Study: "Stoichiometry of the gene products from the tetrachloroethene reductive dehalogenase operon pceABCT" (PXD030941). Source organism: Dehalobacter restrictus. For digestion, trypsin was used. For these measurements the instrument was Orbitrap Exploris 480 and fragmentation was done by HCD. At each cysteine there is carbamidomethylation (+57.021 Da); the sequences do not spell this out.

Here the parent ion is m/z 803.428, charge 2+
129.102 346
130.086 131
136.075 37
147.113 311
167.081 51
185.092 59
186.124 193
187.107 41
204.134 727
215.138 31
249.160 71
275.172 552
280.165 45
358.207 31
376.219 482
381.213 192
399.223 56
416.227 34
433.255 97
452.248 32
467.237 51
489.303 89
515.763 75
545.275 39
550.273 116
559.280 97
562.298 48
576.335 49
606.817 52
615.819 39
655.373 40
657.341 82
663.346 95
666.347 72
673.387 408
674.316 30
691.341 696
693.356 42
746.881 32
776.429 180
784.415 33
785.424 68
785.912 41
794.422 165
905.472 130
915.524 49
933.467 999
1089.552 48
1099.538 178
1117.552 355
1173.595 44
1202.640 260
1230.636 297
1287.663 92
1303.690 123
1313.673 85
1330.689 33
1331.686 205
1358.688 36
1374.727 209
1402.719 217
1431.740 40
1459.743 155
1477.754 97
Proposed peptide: IYREEIEPSLTAGK (near certain, 99%)
Bonds covered: 11 of 13; Protein's organism: Dehalobacter restrictus
Fragment ions:
129.102 346 y(1)-H2O
130.086 131 y(1)-NH3
136.075 37 immonium Y
147.113 311 y(1)
167.081 51 int. PS-H2O
185.092 59 int. PS
186.124 193 y(2)-H2O
187.107 41 y(2)-NH3
204.134 727 y(2)
215.138 31 int. LT
249.160 71 a(2)
275.172 552 y(3)
280.165 45 ?
358.207 31 y(4)-H2O
376.219 482 y(4)
381.213 192 ?
399.223 56 int. PSLT
416.227 34 b(3)-NH3
433.255 97 b(3)
452.248 32 ?
467.237 51 b(7)++
489.303 89 y(5)
515.763 75 b(8)++
545.275 39 b(4)-NH3
550.273 116 b(9)-H2O++
559.280 97 b(9)++
562.298 48 b(4)
576.335 49 y(6)
606.817 52 b(10)-H2O++
615.819 39 b(10)++
655.373 40 y(7)-H2O
657.341 82 b(11)-H2O++
663.346 95 a(5)
666.347 72 b(11)++
673.387 408 y(7)
674.316 30 b(5)-NH3
691.341 696 b(5)
693.356 42 b(12)-NH3++
746.881 32 y(13)++
776.429 180 ?
784.415 33 y(8)-H2O
785.424 68 ?
785.912 41 ?
794.422 165 prec-H2O++
905.472 130 a(7)
915.524 49 ?
933.467 999 b(7)
1089.552 48 a(9)
1099.538 178 b(9)-H2O
1117.552 355 b(9)
1173.595 44 y(11)
1202.640 260 a(10)
1230.636 297 b(10)
1287.663 92 ?
1303.690 123 a(11)
1313.673 85 b(11)-H2O
1330.689 33 ?
1331.686 205 b(11)
1358.688 36 ?
1374.727 209 a(12)
1402.719 217 b(12)
1431.740 40 a(13)
1459.743 155 b(13)
1477.754 97 ?